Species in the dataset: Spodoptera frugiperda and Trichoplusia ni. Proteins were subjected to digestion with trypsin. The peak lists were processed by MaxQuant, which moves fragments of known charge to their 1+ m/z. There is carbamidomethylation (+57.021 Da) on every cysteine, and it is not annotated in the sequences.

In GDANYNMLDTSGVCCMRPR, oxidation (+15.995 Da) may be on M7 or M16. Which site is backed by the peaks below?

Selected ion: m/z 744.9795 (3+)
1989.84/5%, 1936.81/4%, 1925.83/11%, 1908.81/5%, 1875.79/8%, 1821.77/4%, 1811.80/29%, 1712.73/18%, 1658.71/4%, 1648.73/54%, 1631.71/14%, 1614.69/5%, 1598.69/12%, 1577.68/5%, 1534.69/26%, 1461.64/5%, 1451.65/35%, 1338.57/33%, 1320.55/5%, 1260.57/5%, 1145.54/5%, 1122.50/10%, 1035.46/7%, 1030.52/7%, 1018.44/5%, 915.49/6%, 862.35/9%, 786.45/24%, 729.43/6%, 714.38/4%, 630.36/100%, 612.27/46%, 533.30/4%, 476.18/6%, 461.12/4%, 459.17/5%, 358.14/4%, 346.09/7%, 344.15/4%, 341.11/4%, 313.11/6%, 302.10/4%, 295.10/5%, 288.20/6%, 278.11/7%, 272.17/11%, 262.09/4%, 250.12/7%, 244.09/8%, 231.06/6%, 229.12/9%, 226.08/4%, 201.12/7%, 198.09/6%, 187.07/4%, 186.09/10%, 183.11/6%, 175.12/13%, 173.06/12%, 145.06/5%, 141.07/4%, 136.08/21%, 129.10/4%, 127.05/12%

GDANYNM(ox)LDTSGVCCMRPR, with M7 as the site. The modification must be on M7, not on M16, to fit y10(2+) at 612.27, y9 at 1122.50 and y12 at 1451.65.

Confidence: very strong
What each peak is:
136.08 Imm-Y
145.06 a2
173.06 b2
175.12 y1
226.08 b3-18
244.09 b3
272.17 y2
341.11 b4-17
358.14 b4
612.27 y10(2+)
862.35 y6-17
1018.44 y8-17
1035.46 y8
1122.50 y9
1320.55 y11-18
1338.57 y11
1451.65 y12
1534.69 y13-64
1598.69 y13
1648.73 y14-64
1712.73 y14
1811.80 y15-64
1875.79 y15
1925.83 y16-64
1989.84 y16